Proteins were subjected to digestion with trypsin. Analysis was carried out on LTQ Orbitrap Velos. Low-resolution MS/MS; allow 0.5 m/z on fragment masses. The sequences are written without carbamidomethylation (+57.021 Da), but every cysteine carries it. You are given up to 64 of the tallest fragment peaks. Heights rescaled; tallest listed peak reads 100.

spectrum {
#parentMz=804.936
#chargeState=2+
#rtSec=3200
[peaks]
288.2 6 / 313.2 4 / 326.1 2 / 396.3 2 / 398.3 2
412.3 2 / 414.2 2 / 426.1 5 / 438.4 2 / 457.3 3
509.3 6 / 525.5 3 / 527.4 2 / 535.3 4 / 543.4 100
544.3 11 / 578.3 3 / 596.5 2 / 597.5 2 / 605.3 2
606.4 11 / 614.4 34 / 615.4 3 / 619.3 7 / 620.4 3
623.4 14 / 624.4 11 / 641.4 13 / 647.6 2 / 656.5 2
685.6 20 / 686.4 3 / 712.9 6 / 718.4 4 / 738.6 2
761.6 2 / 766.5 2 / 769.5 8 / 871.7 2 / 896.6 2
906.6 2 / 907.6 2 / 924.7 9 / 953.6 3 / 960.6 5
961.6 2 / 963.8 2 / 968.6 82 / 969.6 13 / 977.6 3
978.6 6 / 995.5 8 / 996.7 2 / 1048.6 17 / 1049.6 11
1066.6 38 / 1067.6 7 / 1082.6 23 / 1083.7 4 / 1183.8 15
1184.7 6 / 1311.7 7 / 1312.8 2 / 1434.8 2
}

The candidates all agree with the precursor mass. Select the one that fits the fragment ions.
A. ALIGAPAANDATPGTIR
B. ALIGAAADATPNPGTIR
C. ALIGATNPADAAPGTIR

The peptide is ALIGATNPADAAPGTIR (C). Number of matched b and y ions: 10 for A, 10 for B and 20 for C.

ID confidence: confident, 99%
Assigned peaks:
y5: 543.4
y10: 968.6
b12: 1066.6
y6: 614.4
y11: 1082.6
y7: 685.6
b12-H2O: 1048.6
y12: 1183.8
b7-H2O: 623.4
y10 M+1: 969.6
b7: 641.4
y5 M+1: 544.3
b10: 924.7
y16 2+: 769.5
b11: 995.5
y14: 1311.7
b12 M+1: 1067.6
y2: 288.2
y12 M+1: 1184.7
b11-NH3: 978.6
b6-H2O: 509.3
y15 2+: 712.9
y11 M+1: 1083.7
b11-H2O: 977.6
y7 M+1: 686.4
y6 M+1: 615.4
a10: 896.6
a5: 398.3
y14 M+1: 1312.8
b6: 527.4
b10-NH3: 907.6
b10-H2O: 906.6
b16: 1434.8
y6-H2O: 596.5